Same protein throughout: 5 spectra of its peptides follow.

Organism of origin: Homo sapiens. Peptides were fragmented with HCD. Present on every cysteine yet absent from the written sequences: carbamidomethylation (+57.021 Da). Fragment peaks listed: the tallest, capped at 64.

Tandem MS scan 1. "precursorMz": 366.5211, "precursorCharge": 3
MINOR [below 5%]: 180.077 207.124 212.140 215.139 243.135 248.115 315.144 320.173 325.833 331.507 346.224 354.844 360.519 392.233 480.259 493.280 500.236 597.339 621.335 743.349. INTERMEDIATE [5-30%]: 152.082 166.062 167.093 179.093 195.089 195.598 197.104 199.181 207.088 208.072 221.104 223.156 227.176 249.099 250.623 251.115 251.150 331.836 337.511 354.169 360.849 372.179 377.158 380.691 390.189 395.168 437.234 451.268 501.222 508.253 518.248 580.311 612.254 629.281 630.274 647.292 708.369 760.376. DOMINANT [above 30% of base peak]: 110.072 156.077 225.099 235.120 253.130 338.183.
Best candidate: SHILEQHPH [99%]
Annotation: 156.08 (y1), 253.13 (y2), 390.19 (y3), 195.60 (y3 2+), 518.25 (y4), 647.29 (y5), 760.38 (y6), 380.69 (y6 2+), 437.23 (y7 2+), 337.51 (y8 3+), 225.10 (b2), 338.18 (b3), 451.27 (b4), 580.31 (b5), 708.37 (b6), 235.12 (y2-H2O), 500.24 (y4-H2O), 501.22 (y4-NH3), 251.12 (y4-NH3 2+), 629.28 (y5-H2O), 315.14 (y5-H2O 2+), 743.35 (y6-NH3), 372.18 (y6-NH3 2+), 207.09 (b2-H2O), 320.17 (b3-H2O), 197.10 (a2), 360.52 (parent-H2O 3+), 360.85 (parent-NH3 3+), 199.18 (IL-CO internal), 215.14 (LE-CO internal), 223.16 (HI-CO internal), 227.18 (IL internal), 243.14 (LE internal), 251.15 (HI internal), 377.16 (EQH-H2O internal), 395.17 (EQH internal), 493.28 (HILE internal), 508.25 (LEQH internal), 110.07 (imm. H)

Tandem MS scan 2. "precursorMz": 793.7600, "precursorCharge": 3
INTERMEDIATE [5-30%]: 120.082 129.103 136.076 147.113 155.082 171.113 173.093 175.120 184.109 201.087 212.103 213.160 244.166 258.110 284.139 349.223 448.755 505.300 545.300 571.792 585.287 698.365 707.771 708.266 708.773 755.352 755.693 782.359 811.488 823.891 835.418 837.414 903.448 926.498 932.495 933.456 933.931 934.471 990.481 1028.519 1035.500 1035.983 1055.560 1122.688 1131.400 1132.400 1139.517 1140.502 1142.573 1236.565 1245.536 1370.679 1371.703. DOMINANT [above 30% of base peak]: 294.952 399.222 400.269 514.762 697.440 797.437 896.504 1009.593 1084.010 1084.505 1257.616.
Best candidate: RMPAEIVVLLDSEDNPSLPKR [99%]
Annotation: 175.12 (y1), 400.27 (y3), 697.44 (y6), 349.22 (y6 2+), 811.49 (y7), 926.50 (y8), 1055.56 (y9), 1142.57 (y10), 571.79 (y10 2+), 1257.62 (y11), 1370.68 (y12), 585.29 (b5), 698.37 (b6), 797.44 (b7), 399.22 (b7 2+), 896.50 (b8), 448.76 (b8 2+), 1009.59 (b9), 505.30 (b9 2+), 1122.69 (b10), 284.14 (b5-H2O 2+), 173.09 (AE-CO internal), 184.11 (NP-CO internal), 201.09 (AE internal), 212.10 (NP internal), 213.16 (IV internal)

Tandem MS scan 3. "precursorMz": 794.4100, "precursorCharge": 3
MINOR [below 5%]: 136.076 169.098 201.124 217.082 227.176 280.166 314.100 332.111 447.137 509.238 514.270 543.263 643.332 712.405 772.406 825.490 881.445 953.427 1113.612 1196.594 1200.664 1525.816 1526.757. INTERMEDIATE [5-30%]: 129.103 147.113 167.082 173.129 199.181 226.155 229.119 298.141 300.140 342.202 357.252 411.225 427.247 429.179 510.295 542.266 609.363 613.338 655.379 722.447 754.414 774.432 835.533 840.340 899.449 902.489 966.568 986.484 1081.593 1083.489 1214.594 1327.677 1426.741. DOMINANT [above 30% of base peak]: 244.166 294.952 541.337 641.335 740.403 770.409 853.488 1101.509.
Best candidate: AARM[+15.9949]PAEIVVLLDSEDNPSLPK [90%]
Annotation: 147.11 (y1), 244.17 (y2), 357.25 (y3), 541.34 (y5), 655.38 (y6), 770.41 (y7), 899.45 (y8), 986.48 (y9), 1101.51 (y10), 1214.59 (y11), 1327.68 (y12), 1426.74 (y13), 1525.82 (y14), 129.10 (y1-H2O), 226.16 (y2-H2O), 881.45 (y8-H2O), 1083.49 (y10-H2O), 1196.59 (y11-H2O), 169.10 (PA internal), 173.13 (SL-CO internal), 199.18 (LL-CO internal), 201.12 (SL internal), 217.08 (SE internal), 227.18 (LL internal), 229.12 (LD internal), 298.14 (PAE internal), 314.10 (DSE-H2O internal), 332.11 (DSE internal), 342.20 (EIV internal), 411.23 (PAEI internal), 447.14 (DSED internal), 510.30 (PAEIV internal), 609.36 (PAEIVV internal)

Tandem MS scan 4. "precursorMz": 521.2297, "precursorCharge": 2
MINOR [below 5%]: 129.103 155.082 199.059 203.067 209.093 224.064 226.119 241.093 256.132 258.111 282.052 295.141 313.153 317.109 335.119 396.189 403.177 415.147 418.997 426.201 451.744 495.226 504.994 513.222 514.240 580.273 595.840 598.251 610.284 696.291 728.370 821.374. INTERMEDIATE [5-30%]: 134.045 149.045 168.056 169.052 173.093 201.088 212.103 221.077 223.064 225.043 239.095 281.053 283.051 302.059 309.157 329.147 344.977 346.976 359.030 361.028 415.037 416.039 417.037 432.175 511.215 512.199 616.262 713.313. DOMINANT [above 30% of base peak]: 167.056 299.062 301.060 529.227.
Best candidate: AEQPSPPNSD [99%]
Annotation: 134.05 (y1), 221.08 (y2), 335.12 (y3), 432.18 (y4), 529.23 (y5), 616.26 (y6), 713.31 (y7), 201.09 (b2), 329.15 (b3), 426.20 (b4), 610.28 (b6), 821.37 (b8), 203.07 (y2-H2O), 317.11 (y3-H2O), 415.15 (y4-NH3), 511.22 (y5-H2O), 512.20 (y5-NH3), 598.25 (y6-H2O), 696.29 (y7-NH3), 495.23 (b5-H2O), 173.09 (a2), 295.14 (QPS-H2O internal), 309.16 (PPN internal), 313.15 (QPS internal), 396.19 (SPPN internal), 580.27 (PSPPNS internal)

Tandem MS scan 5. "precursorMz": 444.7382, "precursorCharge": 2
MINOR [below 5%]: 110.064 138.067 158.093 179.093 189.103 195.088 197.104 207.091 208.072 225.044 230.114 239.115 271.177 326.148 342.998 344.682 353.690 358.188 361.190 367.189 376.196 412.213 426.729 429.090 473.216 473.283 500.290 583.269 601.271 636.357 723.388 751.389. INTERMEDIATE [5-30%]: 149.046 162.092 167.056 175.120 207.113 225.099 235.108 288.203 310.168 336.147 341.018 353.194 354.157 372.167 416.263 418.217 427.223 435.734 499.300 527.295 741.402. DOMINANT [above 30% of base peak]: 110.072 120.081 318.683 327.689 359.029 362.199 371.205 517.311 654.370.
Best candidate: FSHTQLR [99%]
Annotation: 175.12 (y1), 288.20 (y2), 416.26 (y3), 517.31 (y4), 654.37 (y5), 327.69 (y5 2+), 741.40 (y6), 371.21 (y6 2+), 235.11 (b2), 372.17 (b3), 473.22 (b4), 601.27 (b5), 158.09 (y1-NH3), 271.18 (y2-NH3), 499.30 (y4-H2O), 636.36 (y5-H2O), 318.68 (y5-H2O 2+), 723.39 (y6-H2O), 362.20 (y6-H2O 2+), 354.16 (b3-H2O), 583.27 (b5-H2O), 207.11 (a2), 435.73 (parent-H2O 2+), 197.10 (SH-CO internal), 225.10 (SH internal), 230.11 (TQ internal), 239.12 (HT internal), 326.15 (SHT internal), 110.07 (imm. H), 120.08 (imm. F)

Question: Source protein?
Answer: Spindlin interactor and repressor of chromatin-binding protein (SPINDOC, Q9BUA3).

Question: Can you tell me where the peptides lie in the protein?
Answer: SHILEQHPH (108-116), AEQPSPPNSD (144-153), AARMPAEIVVLLDSEDNPSLPK (168-189), RMPAEIVVLLDSEDNPSLPKR (170-190), FSHTQLR (279-285).

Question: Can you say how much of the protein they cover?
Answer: The coverage comes to 49 of 381 residues, or 13%.